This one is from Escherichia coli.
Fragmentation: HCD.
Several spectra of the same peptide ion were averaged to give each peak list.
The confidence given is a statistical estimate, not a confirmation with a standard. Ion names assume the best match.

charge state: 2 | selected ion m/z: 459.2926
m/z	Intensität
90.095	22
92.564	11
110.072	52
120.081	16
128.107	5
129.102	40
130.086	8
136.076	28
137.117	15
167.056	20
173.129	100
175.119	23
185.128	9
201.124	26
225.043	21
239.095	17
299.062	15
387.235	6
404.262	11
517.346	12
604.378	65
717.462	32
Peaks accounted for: 173.13 a2, 604.38 y5, 717.46 y6, 201.12 b2, 175.12 y1, 517.35 y4, 404.26 y3, 387.24 y3-NH3
Top candidate: SLISLKTR - secure
Bond coverage: 5 of 7 | Source protein: Bifunctional aldehyde-alcohol dehydrogenase AdhE (adhE, P0A9Q7) | Protein positions: 124-131 | Order not shown by the fragments: S1-L2, K6-T7